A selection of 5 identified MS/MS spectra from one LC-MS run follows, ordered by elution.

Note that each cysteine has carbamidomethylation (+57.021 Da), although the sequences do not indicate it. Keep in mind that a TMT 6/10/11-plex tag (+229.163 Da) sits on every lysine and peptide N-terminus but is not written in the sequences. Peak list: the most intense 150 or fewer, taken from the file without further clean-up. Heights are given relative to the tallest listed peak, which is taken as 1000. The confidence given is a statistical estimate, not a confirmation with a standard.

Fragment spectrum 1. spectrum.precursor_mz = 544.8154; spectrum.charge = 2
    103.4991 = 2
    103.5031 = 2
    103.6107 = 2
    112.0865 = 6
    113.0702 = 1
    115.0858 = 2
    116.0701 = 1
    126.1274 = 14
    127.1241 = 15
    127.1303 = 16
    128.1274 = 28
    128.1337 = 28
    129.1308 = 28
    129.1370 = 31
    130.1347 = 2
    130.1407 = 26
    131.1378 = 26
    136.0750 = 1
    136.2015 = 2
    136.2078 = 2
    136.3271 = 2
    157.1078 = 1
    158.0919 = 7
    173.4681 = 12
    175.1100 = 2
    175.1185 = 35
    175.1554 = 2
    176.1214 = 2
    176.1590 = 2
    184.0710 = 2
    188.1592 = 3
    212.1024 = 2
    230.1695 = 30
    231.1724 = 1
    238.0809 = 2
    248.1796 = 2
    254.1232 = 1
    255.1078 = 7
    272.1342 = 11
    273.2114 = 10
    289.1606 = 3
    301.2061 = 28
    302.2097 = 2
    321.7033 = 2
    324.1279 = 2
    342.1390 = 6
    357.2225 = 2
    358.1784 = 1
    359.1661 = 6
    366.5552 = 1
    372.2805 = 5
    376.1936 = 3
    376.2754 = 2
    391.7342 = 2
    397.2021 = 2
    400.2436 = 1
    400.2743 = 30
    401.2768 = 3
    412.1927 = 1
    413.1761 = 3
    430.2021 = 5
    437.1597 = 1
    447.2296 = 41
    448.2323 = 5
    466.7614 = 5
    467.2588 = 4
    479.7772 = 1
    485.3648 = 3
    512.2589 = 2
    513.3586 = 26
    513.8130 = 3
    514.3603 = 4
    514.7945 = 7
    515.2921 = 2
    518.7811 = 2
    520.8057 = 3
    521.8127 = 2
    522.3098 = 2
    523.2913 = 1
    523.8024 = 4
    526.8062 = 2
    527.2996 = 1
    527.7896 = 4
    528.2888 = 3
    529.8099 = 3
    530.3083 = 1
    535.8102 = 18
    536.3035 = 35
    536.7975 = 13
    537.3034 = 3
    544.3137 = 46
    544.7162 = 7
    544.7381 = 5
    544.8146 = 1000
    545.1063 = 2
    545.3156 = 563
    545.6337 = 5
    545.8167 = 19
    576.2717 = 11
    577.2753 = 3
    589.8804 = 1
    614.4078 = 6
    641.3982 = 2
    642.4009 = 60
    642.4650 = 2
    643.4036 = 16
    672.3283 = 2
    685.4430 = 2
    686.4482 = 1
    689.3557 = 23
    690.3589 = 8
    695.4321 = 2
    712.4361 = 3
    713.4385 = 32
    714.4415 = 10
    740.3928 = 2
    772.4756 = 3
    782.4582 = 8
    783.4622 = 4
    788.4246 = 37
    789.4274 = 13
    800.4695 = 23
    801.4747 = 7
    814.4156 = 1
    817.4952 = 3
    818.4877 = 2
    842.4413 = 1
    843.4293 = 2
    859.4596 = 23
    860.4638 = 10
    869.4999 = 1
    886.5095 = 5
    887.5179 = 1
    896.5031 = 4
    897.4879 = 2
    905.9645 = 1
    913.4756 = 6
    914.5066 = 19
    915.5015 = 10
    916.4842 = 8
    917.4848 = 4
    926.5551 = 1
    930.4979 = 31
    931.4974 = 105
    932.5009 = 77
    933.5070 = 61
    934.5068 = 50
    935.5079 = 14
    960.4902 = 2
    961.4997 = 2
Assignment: AVIEASNR (confidence 0.99)
Peak assignments: 112.0865: R-NH3 immonium, 126.1274: reporter, 127.1241: reporter, 127.1303: reporter, 128.1274: reporter, 128.1337: reporter, 129.1308: reporter, 129.1370: reporter, 130.1347: reporter, 130.1407: reporter, 131.1378: reporter, 157.1078: y1-H2O+, 158.0919: y1-NH3+, 175.1185: y1+, 176.1214: y1+ 13C, 230.1695: intact tag, 231.1724: intact tag 13C, 272.1342: y2-NH3+, 273.2114: a1+, 289.1606: y2+, 301.2061: b1+, 302.2097: b1+ 13C, 358.1784: y3-H2O+, 359.1661: y3-NH3+, 372.2805: a2+, 376.1936: y3+, 400.2743: b2+, 401.2768: b2+ 13C, 430.2021: y4-NH3+, 447.2296: y4+, 448.2323: y4+ 13C, 485.3648: a3+, 513.3586: b3+, 514.3603: b3+ 13C, 535.8102: precursor-H2O++, 536.3035: precursor-NH3++, 544.8146: precursor++, 545.3156: precursor++ 13C, 545.8167: precursor++ 13C2, 576.2717: y5+, 577.2753: y5+ 13C, 614.4078: a4+, 642.4009: b4+, 643.4036: b4+ 13C, 672.3283: y6-NH3+, 685.4430: a5+, 686.4482: a5+ 13C, 689.3557: y6+, 690.3589: y6+ 13C, 695.4321: b5-H2O+, 713.4385: b5+, 714.4415: b5+ 13C, 772.4756: a6+, 782.4582: b6-H2O+, 783.4622: b6-H2O+ 13C, 788.4246: y7+, 789.4274: y7+ 13C, 800.4695: b6+, 801.4747: b6+ 13C, 896.5031: b7-H2O+, 897.4879: b7-NH3+, 914.5066: b7+

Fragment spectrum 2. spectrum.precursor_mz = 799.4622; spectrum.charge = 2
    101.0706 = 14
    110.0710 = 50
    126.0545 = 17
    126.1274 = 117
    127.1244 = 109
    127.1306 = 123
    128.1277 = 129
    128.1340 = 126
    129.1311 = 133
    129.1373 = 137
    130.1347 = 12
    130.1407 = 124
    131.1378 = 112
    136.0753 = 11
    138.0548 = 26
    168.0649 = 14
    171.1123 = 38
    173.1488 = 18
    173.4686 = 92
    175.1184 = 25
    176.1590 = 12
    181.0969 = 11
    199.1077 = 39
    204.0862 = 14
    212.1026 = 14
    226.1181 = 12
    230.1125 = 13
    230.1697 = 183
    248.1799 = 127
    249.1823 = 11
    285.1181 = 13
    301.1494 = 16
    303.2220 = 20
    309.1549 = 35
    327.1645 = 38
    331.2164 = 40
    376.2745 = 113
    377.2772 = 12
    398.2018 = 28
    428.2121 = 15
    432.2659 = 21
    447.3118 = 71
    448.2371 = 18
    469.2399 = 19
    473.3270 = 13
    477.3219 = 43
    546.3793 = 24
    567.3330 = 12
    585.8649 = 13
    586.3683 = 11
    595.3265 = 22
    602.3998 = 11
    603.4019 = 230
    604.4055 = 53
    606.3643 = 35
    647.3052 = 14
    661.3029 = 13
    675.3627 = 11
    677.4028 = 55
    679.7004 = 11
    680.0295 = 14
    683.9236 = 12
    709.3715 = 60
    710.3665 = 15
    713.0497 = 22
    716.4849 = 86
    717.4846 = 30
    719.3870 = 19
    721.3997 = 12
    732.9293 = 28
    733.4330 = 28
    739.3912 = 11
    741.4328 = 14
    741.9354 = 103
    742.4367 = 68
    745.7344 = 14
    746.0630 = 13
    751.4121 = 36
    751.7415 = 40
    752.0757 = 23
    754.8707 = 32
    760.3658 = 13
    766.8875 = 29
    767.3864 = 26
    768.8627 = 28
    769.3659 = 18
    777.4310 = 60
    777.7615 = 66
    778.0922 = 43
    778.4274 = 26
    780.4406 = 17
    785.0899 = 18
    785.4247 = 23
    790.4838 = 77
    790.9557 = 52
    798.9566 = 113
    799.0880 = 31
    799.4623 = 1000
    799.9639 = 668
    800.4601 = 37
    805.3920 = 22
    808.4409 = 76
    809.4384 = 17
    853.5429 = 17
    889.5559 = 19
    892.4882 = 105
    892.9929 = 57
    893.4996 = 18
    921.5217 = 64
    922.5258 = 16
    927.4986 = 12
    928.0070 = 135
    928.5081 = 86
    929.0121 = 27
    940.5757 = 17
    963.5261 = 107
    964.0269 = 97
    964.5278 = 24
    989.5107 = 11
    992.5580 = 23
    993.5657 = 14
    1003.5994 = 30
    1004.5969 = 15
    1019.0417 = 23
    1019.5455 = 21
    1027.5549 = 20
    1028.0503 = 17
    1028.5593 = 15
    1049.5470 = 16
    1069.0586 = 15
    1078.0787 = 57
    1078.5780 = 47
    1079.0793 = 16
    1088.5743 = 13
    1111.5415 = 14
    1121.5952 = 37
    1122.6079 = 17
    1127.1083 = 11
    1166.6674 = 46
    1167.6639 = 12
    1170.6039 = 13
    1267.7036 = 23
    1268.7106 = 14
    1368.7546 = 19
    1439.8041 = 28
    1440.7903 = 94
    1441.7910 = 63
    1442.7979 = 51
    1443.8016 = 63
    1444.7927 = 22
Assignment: TTYNVIAETK (confidence 0.99)
Peak assignments: 126.1274: reporter, 127.1244: reporter, 127.1306: reporter, 128.1277: reporter, 128.1340: reporter, 129.1311: reporter, 129.1373: reporter, 130.1347: reporter, 130.1407: reporter, 131.1378: reporter, 136.0753: Y immonium, 230.1697: intact tag, 303.2220: a1+, 331.2164: b1+, 376.2745: y1+, 377.2772: y1+ 13C, 432.2659: b2+, 477.3219: y2+, 567.3330: a3+, 595.3265: b3+, 606.3643: y3+, 677.4028: y4+, 709.3715: b4+, 780.4406: a5+, 790.4838: y5+, 790.9557: precursor-NH3++, 799.4623: precursor++, 799.9639: precursor++ 13C, 800.4601: precursor++ 13C2, 808.4409: b5+, 809.4384: b5+ 13C, 889.5559: y6+, 921.5217: b6+, 922.5258: b6+ 13C, 992.5580: b7+, 993.5657: b7+ 13C, 1003.5994: y7+, 1004.5969: y7+ 13C, 1121.5952: b8+, 1122.6079: b8+ 13C, 1166.6674: y8+, 1167.6639: y8+ 13C, 1267.7036: y9+, 1268.7106: y9+ 13C

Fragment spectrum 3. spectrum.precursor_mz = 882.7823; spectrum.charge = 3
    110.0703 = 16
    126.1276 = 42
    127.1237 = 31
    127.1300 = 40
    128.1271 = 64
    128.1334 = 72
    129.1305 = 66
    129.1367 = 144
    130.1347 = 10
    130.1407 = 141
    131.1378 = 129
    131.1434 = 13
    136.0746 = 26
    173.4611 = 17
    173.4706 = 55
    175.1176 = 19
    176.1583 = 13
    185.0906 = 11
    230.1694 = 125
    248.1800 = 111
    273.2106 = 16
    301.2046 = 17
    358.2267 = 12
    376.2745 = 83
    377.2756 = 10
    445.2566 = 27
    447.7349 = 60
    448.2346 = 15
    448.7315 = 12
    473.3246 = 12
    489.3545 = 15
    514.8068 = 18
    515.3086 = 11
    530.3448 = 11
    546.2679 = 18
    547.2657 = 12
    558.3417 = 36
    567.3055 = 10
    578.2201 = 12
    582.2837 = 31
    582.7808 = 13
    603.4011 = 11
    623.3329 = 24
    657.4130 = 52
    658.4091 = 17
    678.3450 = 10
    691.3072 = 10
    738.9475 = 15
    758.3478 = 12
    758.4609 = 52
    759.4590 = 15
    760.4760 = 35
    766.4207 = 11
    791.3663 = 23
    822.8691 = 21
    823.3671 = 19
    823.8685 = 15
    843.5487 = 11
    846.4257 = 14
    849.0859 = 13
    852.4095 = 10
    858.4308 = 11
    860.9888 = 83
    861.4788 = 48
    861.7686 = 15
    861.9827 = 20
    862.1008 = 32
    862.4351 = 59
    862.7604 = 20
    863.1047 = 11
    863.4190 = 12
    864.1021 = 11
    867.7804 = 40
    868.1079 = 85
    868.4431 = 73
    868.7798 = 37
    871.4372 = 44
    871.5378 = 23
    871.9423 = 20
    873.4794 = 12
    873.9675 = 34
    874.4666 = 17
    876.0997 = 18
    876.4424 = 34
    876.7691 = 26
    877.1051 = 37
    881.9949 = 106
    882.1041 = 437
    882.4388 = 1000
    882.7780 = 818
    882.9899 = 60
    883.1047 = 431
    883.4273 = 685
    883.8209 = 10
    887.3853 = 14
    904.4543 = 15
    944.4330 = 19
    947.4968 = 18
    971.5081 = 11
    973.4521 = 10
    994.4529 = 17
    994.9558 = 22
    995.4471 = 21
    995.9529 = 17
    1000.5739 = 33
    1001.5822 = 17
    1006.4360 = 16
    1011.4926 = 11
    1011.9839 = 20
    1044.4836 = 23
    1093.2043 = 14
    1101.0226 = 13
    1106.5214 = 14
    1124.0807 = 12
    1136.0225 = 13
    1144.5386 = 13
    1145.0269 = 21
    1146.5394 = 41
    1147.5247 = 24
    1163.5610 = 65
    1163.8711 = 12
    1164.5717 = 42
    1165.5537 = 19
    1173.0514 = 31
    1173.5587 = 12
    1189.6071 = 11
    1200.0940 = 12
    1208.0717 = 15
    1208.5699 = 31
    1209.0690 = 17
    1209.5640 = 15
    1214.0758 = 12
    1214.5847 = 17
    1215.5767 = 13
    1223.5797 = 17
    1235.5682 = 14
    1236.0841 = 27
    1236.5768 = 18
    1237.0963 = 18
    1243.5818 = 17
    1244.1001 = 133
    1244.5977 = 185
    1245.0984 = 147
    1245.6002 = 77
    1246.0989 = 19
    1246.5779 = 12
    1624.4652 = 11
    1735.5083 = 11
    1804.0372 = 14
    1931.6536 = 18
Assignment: AGSIVTIEM(ox)HAQPGDRDCSK (confidence 0.98)
Peak assignments: 110.0703: H immonium, 126.1276: reporter, 127.1237: reporter, 127.1300: reporter, 128.1271: reporter, 128.1334: reporter, 129.1305: reporter, 129.1367: reporter, 130.1347: reporter, 130.1407: reporter, 131.1378: reporter, 131.1434: reporter, 230.1694: intact tag, 273.2106: a1+, 301.2046: b1+, 358.2267: b2+, 376.2745: y1+, 377.2756: y1+ 13C, 445.2566: b3+, 447.7349: y5++, 448.2346: y5++ 13C, 530.3448: a4+, 558.3417: b4+, 582.2837: y8++, 582.7808: y8++ 13C, 623.3329: y3+, 657.4130: b5+, 758.4609: b6+, 759.4590: b6+ 13C, 843.5487: a7+, 871.5378: b7+, 876.4424: y5-H2O+, 882.7780: precursor+++, 883.1047: precursor+++ 13C, 1000.5739: b8+, 1001.5822: b8+ 13C, 1136.0225: b19++, 1146.5394: y8-NH3+, 1163.5610: y8+, 1164.5717: y8+ 13C

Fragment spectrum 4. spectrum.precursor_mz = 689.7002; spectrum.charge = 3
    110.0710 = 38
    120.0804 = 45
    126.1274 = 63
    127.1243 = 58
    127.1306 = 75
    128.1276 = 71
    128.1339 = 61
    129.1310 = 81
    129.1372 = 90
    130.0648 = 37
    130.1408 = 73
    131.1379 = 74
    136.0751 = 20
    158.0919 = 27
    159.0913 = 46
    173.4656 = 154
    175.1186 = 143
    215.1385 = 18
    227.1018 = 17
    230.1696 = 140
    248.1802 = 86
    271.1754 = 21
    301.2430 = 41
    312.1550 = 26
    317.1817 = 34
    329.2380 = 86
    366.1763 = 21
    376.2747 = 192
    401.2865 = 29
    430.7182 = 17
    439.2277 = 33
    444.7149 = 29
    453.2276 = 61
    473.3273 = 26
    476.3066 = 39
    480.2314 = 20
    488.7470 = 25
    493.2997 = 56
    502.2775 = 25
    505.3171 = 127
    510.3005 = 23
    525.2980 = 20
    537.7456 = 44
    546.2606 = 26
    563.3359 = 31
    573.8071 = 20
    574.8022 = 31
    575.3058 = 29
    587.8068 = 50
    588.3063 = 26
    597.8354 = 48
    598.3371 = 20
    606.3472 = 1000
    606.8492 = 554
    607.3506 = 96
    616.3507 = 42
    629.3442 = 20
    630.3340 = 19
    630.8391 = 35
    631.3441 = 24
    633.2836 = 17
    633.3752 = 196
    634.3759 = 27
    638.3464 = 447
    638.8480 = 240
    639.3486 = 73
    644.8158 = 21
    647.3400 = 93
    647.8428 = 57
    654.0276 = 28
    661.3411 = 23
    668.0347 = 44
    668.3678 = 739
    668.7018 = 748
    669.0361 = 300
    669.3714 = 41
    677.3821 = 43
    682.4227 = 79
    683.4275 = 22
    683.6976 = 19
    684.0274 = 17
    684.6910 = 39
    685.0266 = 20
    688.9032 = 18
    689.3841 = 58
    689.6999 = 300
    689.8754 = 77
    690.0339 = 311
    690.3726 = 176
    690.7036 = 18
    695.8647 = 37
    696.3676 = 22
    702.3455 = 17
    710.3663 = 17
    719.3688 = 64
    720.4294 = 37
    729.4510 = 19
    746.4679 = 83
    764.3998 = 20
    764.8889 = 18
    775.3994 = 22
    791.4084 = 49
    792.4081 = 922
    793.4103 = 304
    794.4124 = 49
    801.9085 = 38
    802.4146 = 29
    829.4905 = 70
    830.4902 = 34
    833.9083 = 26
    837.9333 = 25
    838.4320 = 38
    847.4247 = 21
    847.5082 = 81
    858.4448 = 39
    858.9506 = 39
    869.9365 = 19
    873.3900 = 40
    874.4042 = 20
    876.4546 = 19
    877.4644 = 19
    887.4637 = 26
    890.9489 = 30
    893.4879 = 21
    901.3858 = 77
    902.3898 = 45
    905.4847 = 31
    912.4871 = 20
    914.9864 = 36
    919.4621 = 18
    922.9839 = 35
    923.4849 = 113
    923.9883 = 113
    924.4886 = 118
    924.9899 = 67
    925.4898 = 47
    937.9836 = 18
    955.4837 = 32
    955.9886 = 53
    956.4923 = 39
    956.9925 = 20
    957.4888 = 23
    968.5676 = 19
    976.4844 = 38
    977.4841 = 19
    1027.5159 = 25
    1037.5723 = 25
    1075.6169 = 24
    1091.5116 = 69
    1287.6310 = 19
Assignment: VFSNDPERFPM(ox)TLLR (confidence 0.98)
Peak assignments: 120.0804: F immonium, 126.1274: reporter, 127.1243: reporter, 127.1306: reporter, 128.1276: reporter, 128.1339: reporter, 129.1310: reporter, 129.1372: reporter, 130.1408: reporter, 131.1379: reporter, 158.0919: y1-NH3+, 175.1186: y1+, 230.1696: intact tag, 271.1754: y2-NH3+, 301.2430: a1+, 329.2380: b1+, 401.2865: y3+, 476.3066: b2+, 493.2997: y8-CH4SO++, 525.2980: y8++, 563.3359: b3+, 587.8068: b8++, 588.3063: b8++ 13C, 606.3472: y10-CH4SO++, 606.8492: y10-CH4SO++ 13C, 607.3506: y10-CH4SO++ 13C2, 629.3442: y10-H2O++, 638.3464: y10++, 638.8480: y10++ 13C, 639.3486: y10++ 13C2, 661.3411: b9++, 668.3678: precursor-CH4SO+++, 668.7018: precursor-CH4SO+++ 13C, 669.0361: precursor-CH4SO+++ 13C2, 669.3714: precursor-CH4SO+++ 13C3, 677.3821: b4+, 682.4227: y6-CH4SO+, 683.4275: y6-CH4SO+ 13C, 683.6976: precursor-H2O+++, 684.0274: precursor-H2O+++ 13C, 689.6999: precursor+++, 690.0339: precursor+++ 13C, 690.3726: precursor+++ 13C2, 690.7036: precursor+++ 13C3, 695.8647: y11++, 696.3676: y11++ 13C, 792.4081: b5+, 793.4103: b5+ 13C, 794.4124: b5+ 13C2, 829.4905: y7-CH4SO+, 830.4902: y7-CH4SO+ 13C, 833.9083: b12++, 837.9333: y14-CH4SO++, 838.4320: y14-CH4SO++ 13C, 869.9365: y14++, 893.4879: y7+, 937.9836: b14-H2O++

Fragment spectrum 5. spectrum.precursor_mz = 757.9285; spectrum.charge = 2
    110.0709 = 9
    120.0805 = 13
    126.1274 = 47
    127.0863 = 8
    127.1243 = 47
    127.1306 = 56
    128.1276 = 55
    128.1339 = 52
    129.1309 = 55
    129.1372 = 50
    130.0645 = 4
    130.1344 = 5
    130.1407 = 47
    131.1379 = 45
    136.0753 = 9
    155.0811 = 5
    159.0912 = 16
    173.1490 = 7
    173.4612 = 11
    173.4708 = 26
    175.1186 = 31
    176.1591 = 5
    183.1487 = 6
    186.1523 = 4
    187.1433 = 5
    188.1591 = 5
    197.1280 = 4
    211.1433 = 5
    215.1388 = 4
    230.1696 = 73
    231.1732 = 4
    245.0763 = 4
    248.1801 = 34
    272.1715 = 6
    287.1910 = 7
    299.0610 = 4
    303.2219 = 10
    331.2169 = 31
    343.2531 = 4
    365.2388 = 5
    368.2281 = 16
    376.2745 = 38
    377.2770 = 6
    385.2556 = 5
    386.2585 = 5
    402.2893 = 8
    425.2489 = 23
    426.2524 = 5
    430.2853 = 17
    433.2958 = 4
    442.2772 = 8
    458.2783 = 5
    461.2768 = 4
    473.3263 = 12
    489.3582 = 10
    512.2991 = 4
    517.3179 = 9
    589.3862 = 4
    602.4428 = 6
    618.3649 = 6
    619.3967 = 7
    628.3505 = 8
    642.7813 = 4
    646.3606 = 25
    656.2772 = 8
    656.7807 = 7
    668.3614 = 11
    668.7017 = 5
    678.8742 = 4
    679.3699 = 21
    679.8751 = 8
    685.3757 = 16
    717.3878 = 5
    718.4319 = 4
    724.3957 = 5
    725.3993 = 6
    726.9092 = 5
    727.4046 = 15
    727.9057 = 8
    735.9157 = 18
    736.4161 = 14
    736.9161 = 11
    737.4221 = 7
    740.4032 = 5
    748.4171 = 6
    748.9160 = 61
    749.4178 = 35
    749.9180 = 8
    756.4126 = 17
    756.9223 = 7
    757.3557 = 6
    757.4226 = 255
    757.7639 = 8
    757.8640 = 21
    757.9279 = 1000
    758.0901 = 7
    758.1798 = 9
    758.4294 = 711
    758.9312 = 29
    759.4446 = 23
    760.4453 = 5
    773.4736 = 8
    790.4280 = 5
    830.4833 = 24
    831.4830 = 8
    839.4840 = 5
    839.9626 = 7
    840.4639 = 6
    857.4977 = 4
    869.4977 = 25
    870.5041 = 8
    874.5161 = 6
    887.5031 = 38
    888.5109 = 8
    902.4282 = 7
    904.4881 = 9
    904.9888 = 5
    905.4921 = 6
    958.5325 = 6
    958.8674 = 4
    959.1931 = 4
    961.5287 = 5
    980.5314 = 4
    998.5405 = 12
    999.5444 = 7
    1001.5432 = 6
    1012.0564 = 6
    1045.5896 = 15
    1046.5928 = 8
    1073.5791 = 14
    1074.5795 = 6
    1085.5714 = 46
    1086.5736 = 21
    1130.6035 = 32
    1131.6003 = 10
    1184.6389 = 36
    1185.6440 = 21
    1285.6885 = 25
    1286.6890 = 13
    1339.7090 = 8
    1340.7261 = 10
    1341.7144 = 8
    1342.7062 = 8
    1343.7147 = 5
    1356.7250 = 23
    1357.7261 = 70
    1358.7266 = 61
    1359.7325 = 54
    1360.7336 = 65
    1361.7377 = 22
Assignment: TVSELAGWGPLR (confidence 0.99)
Peak assignments: 126.1274: reporter, 127.0863: int(GP-CO), 127.1243: reporter, 127.1306: reporter, 128.1276: reporter, 128.1339: reporter, 129.1309: reporter, 129.1372: reporter, 130.1344: reporter, 130.1407: reporter, 131.1379: reporter, 155.0811: int(GP), 159.0912: W immonium, 175.1186: y1+, 183.1487: int(PL-CO), 211.1433: int(PL), 230.1696: intact tag, 231.1732: intact tag 13C, 303.2219: a1+, 331.2169: b1+, 368.2281: y3-NH3+, 385.2556: y3+, 402.2893: a2+, 425.2489: y4-NH3+, 426.2524: y4-NH3+ 13C, 430.2853: b2+, 442.2772: y4+, 517.3179: b3+, 618.3649: a4+, 628.3505: y5+, 646.3606: b4+, 685.3757: y6+, 748.9160: precursor-H2O++, 749.4178: precursor-H2O++ 13C, 749.9180: precursor-H2O++ 13C2, 757.9279: precursor++, 758.4294: precursor++ 13C, 758.9312: precursor++ 13C2, 830.4833: b6+, 831.4830: b6+ 13C, 869.4977: y8+, 870.5041: y8+ 13C, 887.5031: b7+, 888.5109: b7+ 13C, 980.5314: y9-H2O+, 998.5405: y9+, 999.5444: y9+ 13C, 1045.5896: a8+, 1046.5928: a8+ 13C, 1073.5791: b8+, 1074.5795: b8+ 13C, 1085.5714: y10+, 1086.5736: y10+ 13C, 1130.6035: b9+, 1131.6003: b9+ 13C, 1184.6389: y11+, 1185.6440: y11+ 13C

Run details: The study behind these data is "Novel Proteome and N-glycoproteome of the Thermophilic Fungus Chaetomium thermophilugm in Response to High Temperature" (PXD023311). The sample material stems from Thermochaetoides thermophila. The sample: strain: CGMCC 3.17990; material: mycelium; medium: CCM medium; time: 3 days growth; temperature: 30, 50 and 55 °C mixed in one TMT set; fraction: 1. The protein sample was treated with trypsin for digestion. Instrument and fragmentation method: Q Exactive Plus, HCD.